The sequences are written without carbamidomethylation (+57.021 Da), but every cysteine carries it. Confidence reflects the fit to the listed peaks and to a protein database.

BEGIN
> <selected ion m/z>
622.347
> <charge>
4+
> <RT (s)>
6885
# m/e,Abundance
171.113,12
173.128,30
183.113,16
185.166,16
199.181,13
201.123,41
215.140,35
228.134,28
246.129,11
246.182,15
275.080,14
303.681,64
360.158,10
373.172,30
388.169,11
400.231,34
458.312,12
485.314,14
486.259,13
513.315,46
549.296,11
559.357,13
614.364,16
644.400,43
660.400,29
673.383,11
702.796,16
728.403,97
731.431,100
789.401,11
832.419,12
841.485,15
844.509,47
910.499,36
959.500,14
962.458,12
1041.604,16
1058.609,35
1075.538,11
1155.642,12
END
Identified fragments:
* 246.182 = y2 +VK
* 644.400 = y6
* 731.431 = y7 +S
* 844.509 = y8 +L
* 1058.609 = y10 +DV
* 400.231 = b4
* 513.315 = b5 +I
* 614.364 = b6 +T
* 728.403 = b7 +N
* 841.485 = b8 +L
* 1041.604 = b10 +SL
* 1155.642 = b11 +N
* 910.499 = b9-H2O
* 171.113 = int(GI)
* 173.128 = int(LS-CO)
* 183.113 = int(LS-H2O)
* 201.123 = int(LS)
* 215.140 = int(IT)
* 228.134 = int(NL)
* 275.080 = int(NC)
* 373.172 = int(SGLD)
Peptide: RVSGITNLSLNCIDVLSGLDIVK (99%)
Modified residues: only the fixed ones; Chemical formula: C107H188N30O35S; Cleavages seen: 12 of 22; From protein: Adenylosuccinate synthetase (purA, Q8DW14); Species: Streptococcus mutans; Order not shown by the fragments: R1-G4, S9-L10, C12-I13, D14-V15, G18-I21, V22-K23

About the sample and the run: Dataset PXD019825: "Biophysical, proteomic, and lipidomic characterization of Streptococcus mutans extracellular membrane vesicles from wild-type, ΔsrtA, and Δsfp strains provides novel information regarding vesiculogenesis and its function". Organism: Streptococcus mutans serotype C. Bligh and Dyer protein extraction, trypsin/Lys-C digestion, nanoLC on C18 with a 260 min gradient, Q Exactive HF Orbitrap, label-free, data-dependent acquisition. Conditions of this sample: material: cytoplasmic membrane; medium: Terleckyj defined medium; genotype: wild type. Protease for the digest: trypsin. For these measurements the instrument was Q Exactive HF.